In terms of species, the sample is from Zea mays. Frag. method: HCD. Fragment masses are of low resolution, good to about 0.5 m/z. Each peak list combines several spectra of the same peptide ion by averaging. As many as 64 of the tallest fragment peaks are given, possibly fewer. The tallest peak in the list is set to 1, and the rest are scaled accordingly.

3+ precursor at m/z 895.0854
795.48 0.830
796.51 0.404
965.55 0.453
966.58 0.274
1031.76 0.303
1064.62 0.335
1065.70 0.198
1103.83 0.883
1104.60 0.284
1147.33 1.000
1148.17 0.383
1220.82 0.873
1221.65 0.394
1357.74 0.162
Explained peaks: 795.48 [y8], 796.51 [y8 M+1], 965.55 [y10], 966.58 [y10 M+1], 1031.76 [y20^2], 1064.62 [y11], 1065.70 [y11 M+1], 1103.83 [y22^2], 1147.33 [y23^2], 1220.82 [y24^2], 1357.74 [y14]
Peptide call: SGVFSGSC(+57.02)TTNLDHGVVAVGYGAENGK - 0.90
Formula: C113H175N33O41S | Calculated monoisotopic mass: 2682.2344 Da | Share of listed intensity explained: 84% | Cleavages seen: 8 of 26